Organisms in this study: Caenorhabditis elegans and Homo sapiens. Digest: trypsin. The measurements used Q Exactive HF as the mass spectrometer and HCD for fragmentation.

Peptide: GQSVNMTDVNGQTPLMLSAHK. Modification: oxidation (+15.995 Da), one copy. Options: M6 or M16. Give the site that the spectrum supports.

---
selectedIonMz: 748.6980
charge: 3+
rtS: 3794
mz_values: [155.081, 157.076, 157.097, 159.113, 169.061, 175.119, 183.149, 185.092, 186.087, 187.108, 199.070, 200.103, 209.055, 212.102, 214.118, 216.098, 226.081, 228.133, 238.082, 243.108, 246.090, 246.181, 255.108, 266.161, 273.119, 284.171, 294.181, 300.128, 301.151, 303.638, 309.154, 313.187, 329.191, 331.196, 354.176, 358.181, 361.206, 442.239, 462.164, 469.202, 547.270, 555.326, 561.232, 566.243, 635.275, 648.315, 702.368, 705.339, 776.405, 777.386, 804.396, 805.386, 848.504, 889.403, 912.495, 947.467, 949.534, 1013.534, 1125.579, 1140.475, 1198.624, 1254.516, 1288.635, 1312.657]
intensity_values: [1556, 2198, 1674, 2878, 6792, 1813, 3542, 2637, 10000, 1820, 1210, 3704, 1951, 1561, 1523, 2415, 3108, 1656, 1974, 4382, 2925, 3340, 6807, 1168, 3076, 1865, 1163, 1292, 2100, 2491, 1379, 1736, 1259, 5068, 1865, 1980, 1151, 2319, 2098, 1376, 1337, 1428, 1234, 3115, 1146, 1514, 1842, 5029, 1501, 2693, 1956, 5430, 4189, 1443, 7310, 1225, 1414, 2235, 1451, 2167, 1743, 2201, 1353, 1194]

It is on M16, making the peptide GQSVNMTDVNGQTPLM[+15.9949]LSAHK. y8 at 912.495, y9 at 1013.534 and y11 at 1198.624 can be matched with the modification on M16, but not with it on M6.

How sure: 0.99
Fragment assignments:
* 169.061 = b2-NH3
* 186.087 = b2
* 255.108 = b3-H2O
* 266.161 = y2-H2O
* 273.119 = b3
* 284.171 = y2
* 300.128 = internal-NGQ
* 301.151 = internal-SVN
* 354.176 = b4-H2O
* 358.181 = internal-PLM[+15.9949]
* 442.239 = y4
* 462.164 = internal-NMTD
* 469.202 = b5-NH3
* 555.326 = y5
* 648.315 = y12-NH3++
* 912.495 = y8
* 1013.534 = y9
* 1198.624 = y11
* 1312.657 = y12